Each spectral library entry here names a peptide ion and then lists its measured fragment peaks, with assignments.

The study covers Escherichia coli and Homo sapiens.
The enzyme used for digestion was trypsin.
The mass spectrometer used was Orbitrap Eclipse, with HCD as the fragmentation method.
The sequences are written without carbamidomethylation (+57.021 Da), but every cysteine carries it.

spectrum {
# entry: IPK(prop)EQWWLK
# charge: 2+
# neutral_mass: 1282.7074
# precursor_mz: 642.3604
peak_mz, Relative intensity, annotation
585.819, 100, y8++
147.113, 21, y1
1073.575, 20, y7
830.473, 18, 
159.092, 18, W immonium
889.457, 17, y6
129.102, 17, y1-H2O
260.197, 17, y2
999.562, 15, 
714.901, 15, 
282.181, 13, 
446.236, 13, 
120.081, 13, 
559.320, 13, 
140.107, 13, 
1024.496, 13, 
411.224, 12, int PK(prop)E
672.404, 12, 
725.363, 12, int PK(prop)EQW
764.435, 11, 
130.086, 11, y1-NH3
500.287, 11, 
175.119, 11, 
743.441, 10, 
228.134, 9, 
1170.628, 9, y8
896.432, 9, 
395.265, 9, b3
233.165, 9, 
998.553, 9, 
246.156, 9, 
539.283, 9, int PK(prop)EQ
230.114, 9, 
446.276, 8, y3
911.440, 8, int PK(prop)EQWW
665.367, 8, 
714.399, 8, 
183.149, 7, a2
130.065, 7, 
326.171, 7, 
813.930, 7, 
101.071, 7, Q immonium
632.355, 6, y4
838.445, 6, b6
442.228, 6, int K(prop)EQ
813.429, 6, 
664.866, 6, 
375.199, 6, 
1215.638, 6, 
608.826, 5, 
594.288, 5, 
211.144, 5, b2
539.366, 5, 
828.466, 5, 
499.784, 5, 
185.165, 5, 
1185.716, 5, 
254.186, 5, 
906.510, 5, 
523.251, 5, 
212.103, 5, 
285.156, 5, 
201.123, 5, 
171.113, 5, 
}
Confidence: 90%

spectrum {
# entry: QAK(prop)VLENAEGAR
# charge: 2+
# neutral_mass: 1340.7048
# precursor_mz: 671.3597
peak_mz, Relative intensity, annotation
859.426, 100, y8
662.354, 84, precursor-H2O++
367.197, 81, b3-NH3
958.494, 64, y9
746.342, 45, y7
140.107, 45, 
1142.615, 27, y10
384.224, 26, b3
617.300, 25, y6
303.177, 16, y3
366.213, 16, b3-H2O
466.266, 14, b4-NH3
175.119, 12, y1
182.092, 11, b2-H2O
503.257, 10, y5
1100.602, 10, 
172.108, 9, a2
256.202, 8, int K(prop)V-CO
129.102, 8, 
465.282, 8, b4-H2O
157.133, 7, 
242.150, 6, 
438.271, 6, 
200.103, 6, b2
432.220, 6, y4
154.097, 6, 
284.197, 5, int K(prop)V
155.081, 5, 
1213.647, 5, y11
1090.549, 5, 
570.306, 4, 
256.165, 4, int AK(prop)
787.441, 4, 
900.437, 4, 
569.304, 4, 
653.849, 4, 
842.401, 4, y8-NH3
185.165, 4, int VL-CO
437.287, 4, 
728.333, 4, y7-H2O
1029.565, 3, 
729.322, 3, y7-NH3
578.366, 3, b5-H2O
101.071, 3, a1
223.155, 3, 
658.400, 3, 
483.292, 3, b4
110.071, 3, 
1113.579, 3, 
213.160, 3, int VL
199.180, 3, 
653.348, 3, 
900.526, 3, 
147.113, 3, 
550.808, 3, 
941.471, 3, y9-NH3
943.519, 3, 
183.076, 2, b2-NH3
313.187, 2, 
899.936, 2, 
136.075, 2, 
707.408, 2, b6-H2O
355.234, 2, int AK(prop)V
187.144, 2, 
}
Confidence: 90%

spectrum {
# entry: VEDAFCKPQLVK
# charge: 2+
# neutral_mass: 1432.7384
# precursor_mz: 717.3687
peak_mz, Relative intensity, annotation
765.902, 100, 
805.379, 77, 
140.107, 63, 
136.076, 62, 
968.442, 46, 
584.376, 45, y5
1039.479, 39, 
120.081, 37, F immonium
129.102, 30, y1-H2O
847.434, 30, 
147.113, 26, y1
418.241, 26, 
872.500, 25, y7
748.358, 24, 
169.133, 24, 
1019.569, 22, y8
1205.630, 21, y10
203.121, 21, 
904.947, 21, 
344.128, 21, 
200.139, 20, 
1334.674, 19, y11
288.137, 18, 
441.198, 18, 
845.452, 18, 
706.329, 18, 
970.466, 17, 
326.171, 17, 
590.289, 16, 
175.119, 16, 
1132.565, 16, 
667.842, 16, y11++
326.117, 16, 
1012.547, 15, 
751.399, 15, 
212.103, 15, 
1131.561, 15, 
1090.604, 15, y9
197.128, 15, 
506.779, 14, 
339.203, 13, int PQL
712.471, 13, y6
155.118, 13, 
130.086, 13, y1-NH3
545.808, 12, y9++
458.170, 12, 
714.341, 12, 
1138.545, 12, 
226.118, 12, 
850.466, 12, 
195.076, 12, 
652.330, 12, 
246.181, 11, y2
373.226, 11, 
679.665, 11, 
181.551, 10, 
231.116, 10, 
343.143, 10, 
621.234, 10, 
201.106, 10, 
401.221, 10, 
184.108, 10, 
441.143, 9, 
382.107, 9, 
}
Confidence: 90%